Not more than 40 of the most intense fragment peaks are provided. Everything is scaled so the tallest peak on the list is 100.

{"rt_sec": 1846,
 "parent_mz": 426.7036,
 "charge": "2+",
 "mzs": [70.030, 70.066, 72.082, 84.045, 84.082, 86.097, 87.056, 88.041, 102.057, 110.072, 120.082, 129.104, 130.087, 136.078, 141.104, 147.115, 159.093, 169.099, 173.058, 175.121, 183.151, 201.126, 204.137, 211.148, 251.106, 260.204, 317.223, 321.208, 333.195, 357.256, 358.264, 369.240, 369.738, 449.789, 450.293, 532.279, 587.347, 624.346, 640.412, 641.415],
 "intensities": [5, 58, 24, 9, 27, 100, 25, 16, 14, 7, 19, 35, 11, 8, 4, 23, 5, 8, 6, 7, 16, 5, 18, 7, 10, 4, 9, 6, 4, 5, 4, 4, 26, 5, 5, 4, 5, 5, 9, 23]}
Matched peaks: y1 +K at 147.115; y2 +W at 333.195; b2 +DG at 173.058; y1-H2O at 129.104; y1-NH3 at 130.087; a1 at 88.041; imm E-H2O at 84.045; imm K-NH3 at 84.082; imm E at 102.057; imm F at 120.082; imm W at 159.093
Candidates, best first:
  DGAEFWK | less likely, 30%

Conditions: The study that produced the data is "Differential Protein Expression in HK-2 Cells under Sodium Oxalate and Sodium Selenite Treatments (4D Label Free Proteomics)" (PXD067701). The material is from Homo sapiens. Experimental condition: strain: HK-2; material: cells. Enzyme: trypsin. Data were collected with HCD fragmentation on Q Exactive.